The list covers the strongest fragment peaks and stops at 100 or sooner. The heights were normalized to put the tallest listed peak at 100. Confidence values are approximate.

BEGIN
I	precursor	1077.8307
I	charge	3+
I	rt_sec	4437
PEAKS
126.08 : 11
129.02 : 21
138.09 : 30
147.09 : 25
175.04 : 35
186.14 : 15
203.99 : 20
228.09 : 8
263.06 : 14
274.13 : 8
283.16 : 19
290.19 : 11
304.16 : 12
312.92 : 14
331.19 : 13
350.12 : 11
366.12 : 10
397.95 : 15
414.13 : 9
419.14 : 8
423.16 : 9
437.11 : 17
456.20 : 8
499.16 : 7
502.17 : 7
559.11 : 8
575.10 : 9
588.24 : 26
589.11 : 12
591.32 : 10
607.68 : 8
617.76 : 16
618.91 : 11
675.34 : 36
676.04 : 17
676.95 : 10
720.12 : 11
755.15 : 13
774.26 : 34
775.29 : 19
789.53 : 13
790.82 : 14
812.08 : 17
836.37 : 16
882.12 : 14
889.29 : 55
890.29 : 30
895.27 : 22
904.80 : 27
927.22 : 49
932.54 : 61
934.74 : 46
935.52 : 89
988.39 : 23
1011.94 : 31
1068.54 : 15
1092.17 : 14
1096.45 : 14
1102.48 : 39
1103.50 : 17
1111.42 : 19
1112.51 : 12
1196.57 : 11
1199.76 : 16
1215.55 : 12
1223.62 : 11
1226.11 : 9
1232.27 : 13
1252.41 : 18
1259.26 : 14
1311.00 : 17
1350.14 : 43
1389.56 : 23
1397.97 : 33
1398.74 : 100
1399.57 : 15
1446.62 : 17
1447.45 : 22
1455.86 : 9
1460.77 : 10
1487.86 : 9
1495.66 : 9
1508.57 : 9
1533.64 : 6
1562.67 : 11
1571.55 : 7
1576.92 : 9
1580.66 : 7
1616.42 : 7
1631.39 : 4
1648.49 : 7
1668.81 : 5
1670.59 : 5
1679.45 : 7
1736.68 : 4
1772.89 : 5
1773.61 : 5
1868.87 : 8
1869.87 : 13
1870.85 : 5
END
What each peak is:
- y5, 588.24
- y6 +S, 675.34
- y7 +V, 774.26
- y8 +D, 889.29
- y9 +V, 988.39
- y10 +N, 1102.48
- y11 +L, 1215.55
- y13 +SS, 1389.56
- y14 +G, 1446.62
- y18, 1868.87
- y18++, 934.74
- y22++, 1199.76
- y26++, 1397.97
- y26+++, 932.54
- y27++ +D, 1455.86
- b4, 437.11
- b6 +PG, 591.32
- b15, 1670.59
- b15++, 836.37
- b3-H2O, 304.16
- b4-H2O, 419.14
- a2, 147.09
- y1 or b2, 175.04
- y5 isotope, 589.11
- y7 isotope, 775.29
- y8 isotope, 890.29
- y10 isotope, 1103.50
First choice: SSFDPGQDTYQHPPIDGSSLNVDVSPTSQR
Estimated confidence: high
Mods: none
Chemical formula: C137H207N39O52
Calculated mass: 3230.4752 Da
Matched intensity: 36%
Bonds covered: 15 of 29
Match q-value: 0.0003
From protein: Aconitate hydratase, mitochondrial (aco2.S, Q6DKB9)
Organism: Xenopus laevis
Precursor neutral mass: 3230.470 Da
Order not fixed by the main ion series: S1-F3, P5-G6, Q7-D8, T9-H12, P13-I15, P26-R30

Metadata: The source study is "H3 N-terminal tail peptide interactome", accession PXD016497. In terms of species, the sample is from Xenopus laevis. Recorded for this sample: material: egg extract; extract: biotinylated H3.3 N-terminal tail peptide pull-down, streptavidin beads. Protein cleavage by trypsin. Tandem mass spectra were obtained on Orbitrap Fusion by means of HCD fragmentation. The fragment scans are low resolution (about ±0.5 m/z).